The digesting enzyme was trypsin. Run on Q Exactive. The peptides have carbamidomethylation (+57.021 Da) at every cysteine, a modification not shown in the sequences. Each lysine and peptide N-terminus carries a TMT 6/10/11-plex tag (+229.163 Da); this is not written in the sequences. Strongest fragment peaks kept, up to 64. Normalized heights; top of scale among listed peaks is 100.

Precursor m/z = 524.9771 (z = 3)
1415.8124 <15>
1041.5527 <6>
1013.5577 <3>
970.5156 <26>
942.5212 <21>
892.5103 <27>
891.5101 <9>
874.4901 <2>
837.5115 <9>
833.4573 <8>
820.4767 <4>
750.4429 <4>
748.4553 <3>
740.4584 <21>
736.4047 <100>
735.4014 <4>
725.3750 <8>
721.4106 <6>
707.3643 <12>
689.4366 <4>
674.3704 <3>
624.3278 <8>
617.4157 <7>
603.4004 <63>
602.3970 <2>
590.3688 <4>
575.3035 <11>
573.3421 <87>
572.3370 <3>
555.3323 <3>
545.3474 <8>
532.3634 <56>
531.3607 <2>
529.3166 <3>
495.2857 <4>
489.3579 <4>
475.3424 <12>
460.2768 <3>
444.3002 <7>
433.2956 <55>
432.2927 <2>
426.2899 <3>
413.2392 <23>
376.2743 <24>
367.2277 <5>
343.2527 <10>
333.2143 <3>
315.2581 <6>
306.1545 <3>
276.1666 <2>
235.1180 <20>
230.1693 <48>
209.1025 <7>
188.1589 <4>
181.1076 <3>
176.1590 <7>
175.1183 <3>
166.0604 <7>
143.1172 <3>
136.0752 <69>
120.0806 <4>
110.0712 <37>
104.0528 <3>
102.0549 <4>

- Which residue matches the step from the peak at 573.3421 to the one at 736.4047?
  They sit 163.0626 apart, and that matches tyrosine (Y) (residue mass 163.0633).

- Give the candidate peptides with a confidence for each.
  ITEYPHAVGK
Assignment confidence: 99%

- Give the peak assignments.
    376.2743 y1
  433.2956 y2
  532.3634 y3
  603.4004 y4
  740.4584 y5
  837.5115 y6
  343.2527 b1
  444.3002 b2
  573.3421 b3
  736.4047 b4
  833.4573 b5
  970.5156 b6
  1041.5527 b7
  820.4767 y6-NH3
  426.2899 b2-H2O
  555.3323 b3-H2O
  315.2581 a1
  545.3474 a3
  942.5212 a6
  1013.5577 a7
  181.1076 int. HA-CO
  209.1025 int. HA
  235.1180 int. PH
  306.1545 int. PHA
  102.0549 imm E
  110.0712 imm H
  136.0752 imm Y
  230.1693 tag ion